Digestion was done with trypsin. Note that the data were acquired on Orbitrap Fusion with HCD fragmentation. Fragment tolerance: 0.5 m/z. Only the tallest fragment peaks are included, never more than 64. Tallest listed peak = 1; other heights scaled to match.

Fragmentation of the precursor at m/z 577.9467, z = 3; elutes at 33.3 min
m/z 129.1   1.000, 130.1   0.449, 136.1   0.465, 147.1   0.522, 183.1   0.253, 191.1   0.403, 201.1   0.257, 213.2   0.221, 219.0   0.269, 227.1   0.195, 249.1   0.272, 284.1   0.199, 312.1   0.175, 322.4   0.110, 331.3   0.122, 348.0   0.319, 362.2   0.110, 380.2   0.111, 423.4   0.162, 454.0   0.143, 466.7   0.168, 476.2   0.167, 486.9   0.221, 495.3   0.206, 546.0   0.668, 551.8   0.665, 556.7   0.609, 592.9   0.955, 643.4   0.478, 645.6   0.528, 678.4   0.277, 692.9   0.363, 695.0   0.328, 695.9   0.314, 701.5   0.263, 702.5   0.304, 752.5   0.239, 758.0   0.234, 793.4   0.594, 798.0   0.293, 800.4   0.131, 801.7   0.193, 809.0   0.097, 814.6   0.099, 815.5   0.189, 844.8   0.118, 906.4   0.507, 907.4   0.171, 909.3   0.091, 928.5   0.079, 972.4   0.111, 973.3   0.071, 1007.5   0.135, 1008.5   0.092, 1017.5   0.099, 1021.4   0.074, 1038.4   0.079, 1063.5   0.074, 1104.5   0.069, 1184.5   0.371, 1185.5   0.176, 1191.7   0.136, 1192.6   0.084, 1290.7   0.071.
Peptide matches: {"M[Oxidation]AEVTPDTIRYYEK": "very strong"}
Modifications: oxidation on M1
Molecular formula: C76H118N18O26S
Monoisotopic mass: 1730.8185 Da
Bonds covered: 6 of 13
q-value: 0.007
Precursor neutral mass: 1730.818 Da
Order taken from the database: M1-A2, P6-D7, T8-E13
Assignments: 147.1: y1, 972.4: y7, 486.9: y7²⁺, 1184.5: y9, 592.9: y9²⁺, 643.4: y10²⁺, 692.9: y11²⁺, 219.0: b2, 348.0: b3, 129.1: y1-H2O, 201.1: b2-H2O, 556.7: b10-H2O²⁺, 191.1: a2, 793.4: b13²⁺ or y13²⁺, 136.1: immonium Y, 973.3: y7 iso1, 1185.5: y9 iso1